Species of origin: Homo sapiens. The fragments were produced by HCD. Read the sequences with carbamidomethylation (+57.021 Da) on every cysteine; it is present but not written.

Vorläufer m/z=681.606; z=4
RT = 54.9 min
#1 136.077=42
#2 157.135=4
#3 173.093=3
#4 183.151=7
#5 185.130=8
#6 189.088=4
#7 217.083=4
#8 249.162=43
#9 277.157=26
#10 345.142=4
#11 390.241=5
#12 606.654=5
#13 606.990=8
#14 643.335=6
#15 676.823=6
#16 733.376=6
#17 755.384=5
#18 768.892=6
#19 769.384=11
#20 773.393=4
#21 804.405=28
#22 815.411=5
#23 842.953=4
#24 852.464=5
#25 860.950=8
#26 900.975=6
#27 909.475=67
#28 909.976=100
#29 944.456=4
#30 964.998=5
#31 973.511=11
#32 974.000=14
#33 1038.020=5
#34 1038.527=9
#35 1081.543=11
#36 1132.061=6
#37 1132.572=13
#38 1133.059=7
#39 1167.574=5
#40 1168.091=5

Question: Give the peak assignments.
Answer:
- 815.411: y6
- 944.456: y7 +E
- 676.823: y10^2 +HRD
- 733.376: y11^2 +L
- 768.892: y12^2 +A
- 804.405: y13^2 +A
- 860.950: y14^2 +I
- 909.475: y15^2 +P
- 606.654: y15^3
- 973.511: y16^2 +Q
- 1038.020: y17^2 +E
- 1081.543: y18^2 +S
- 1132.061: y19^2 +T
- 1167.574: y20^2 +A
- 277.157: b2 +YL
- 390.241: b3 +I
- 964.998: y16-NH3^2
- 249.162: a2
- 157.135: int. IA-CO
- 173.093: int. AT
- 185.130: int. IA
- 189.088: int. TS
- 217.083: int. SE
- 345.142: int. SEQ
- 136.077: Y immonium
- 606.990: y15^3 isotope
- 909.976: y15^2 isotope
- 1038.527: y17^2 isotope
- 1132.572: y19^2 isotope

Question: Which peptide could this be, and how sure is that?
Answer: YLIATSEQPIAALHRDEWLRPED, 99%